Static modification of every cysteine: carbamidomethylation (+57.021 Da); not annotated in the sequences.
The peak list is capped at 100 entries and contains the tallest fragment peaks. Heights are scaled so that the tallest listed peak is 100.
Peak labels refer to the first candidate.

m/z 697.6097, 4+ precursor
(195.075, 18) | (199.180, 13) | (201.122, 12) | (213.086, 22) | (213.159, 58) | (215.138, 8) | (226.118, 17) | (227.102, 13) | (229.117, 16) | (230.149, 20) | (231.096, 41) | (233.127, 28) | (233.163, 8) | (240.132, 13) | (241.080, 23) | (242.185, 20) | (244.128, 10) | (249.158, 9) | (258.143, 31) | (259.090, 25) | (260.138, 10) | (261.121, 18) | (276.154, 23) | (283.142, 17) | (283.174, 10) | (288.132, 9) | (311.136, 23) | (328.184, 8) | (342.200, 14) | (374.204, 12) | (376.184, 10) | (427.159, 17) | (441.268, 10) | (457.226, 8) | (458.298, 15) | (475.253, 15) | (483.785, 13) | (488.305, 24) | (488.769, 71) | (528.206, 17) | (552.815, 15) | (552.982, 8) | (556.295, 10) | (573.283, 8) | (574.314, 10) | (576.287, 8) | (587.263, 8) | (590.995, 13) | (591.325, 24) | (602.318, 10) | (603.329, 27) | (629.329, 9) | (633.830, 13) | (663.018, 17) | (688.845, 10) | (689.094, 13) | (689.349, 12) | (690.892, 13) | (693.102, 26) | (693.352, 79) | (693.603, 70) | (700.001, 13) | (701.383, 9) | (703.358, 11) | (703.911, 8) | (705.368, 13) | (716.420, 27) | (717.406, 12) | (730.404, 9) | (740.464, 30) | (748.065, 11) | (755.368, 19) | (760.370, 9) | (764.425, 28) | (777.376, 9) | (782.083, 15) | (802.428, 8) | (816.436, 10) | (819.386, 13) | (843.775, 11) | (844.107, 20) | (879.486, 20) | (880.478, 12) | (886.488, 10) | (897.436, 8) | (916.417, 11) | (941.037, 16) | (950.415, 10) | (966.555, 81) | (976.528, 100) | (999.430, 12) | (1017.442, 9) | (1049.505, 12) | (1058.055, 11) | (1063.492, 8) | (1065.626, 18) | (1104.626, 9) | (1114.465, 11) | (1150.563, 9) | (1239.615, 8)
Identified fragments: 201.122 -> int(VE-CO), 213.159 -> int(LV), 229.117 -> int(VE), 230.149 -> int(TK), 231.096 -> a(2), 233.127 -> int(PY-CO), 241.080 -> b(2)-H2O, 242.185 -> int(LK), 244.128 -> int(DK), 258.143 -> y(2)-H2O, 259.090 -> b(2), 260.138 -> int(WT-CO), 261.121 -> int(PY), 276.154 -> y(2), 283.142 -> int(FY-CO), 288.132 -> int(WT), 311.136 -> int(FY), 328.184 -> int(DLV), 342.200 -> int(LDL), 374.204 -> int(PYL), 427.159 -> b(3)-H2O, 441.268 -> int(LDLV), 457.226 -> int(DLVE), 488.305 -> y(4), 488.769 -> y(8)^2, 528.206 -> b(4)-H2O, 552.815 -> y(9)^2, 590.995 -> y(14)^3, 591.325 -> y(14)^3 13C, 602.318 -> int(PYLDL), 603.329 -> y(5), 629.329 -> y(15)^3, 690.892 -> y(11)^2, 693.102 -> precursor-H2O^4, 693.352 -> precursor-NH3^4, 693.603 -> precursor-NH3^4 13C, 701.383 -> int(PYLDLV), 705.368 -> y(17)^3, 716.420 -> y(6), 748.065 -> y(18)^3, 755.368 -> b(6)-H2O, 764.425 -> y(12)^2, 843.775 -> y(20)^3, 844.107 -> y(20)^3 13C, 879.486 -> y(7), 897.436 -> b(14)-H2O^2, 976.528 -> y(8), 999.430 -> b(8)-H2O, 1017.442 -> b(8), 1104.626 -> y(9), 1114.465 -> b(9)-H2O, 1150.563 -> b(18)^2
Candidate sequences:
1) EEWTKVEDDKFYLKPYLDLVEK 0.99
Bonds covered: 14 of 21
From protein: Cytochrome b-c1 complex subunit 7 (TRIADDRAFT_63961, B3RYH5)
Residues the ladder does not order: W3-T4, V6-E7, D9-K10, Y12-L13, L19-V20, E21-K22

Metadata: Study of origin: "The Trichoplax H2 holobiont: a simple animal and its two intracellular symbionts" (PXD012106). In terms of species, the sample is from Trichoplax sp. H2. Sample conditions: material: whole animals. Digestion enzyme: trypsin. Run on Q Exactive, fragmented with HCD.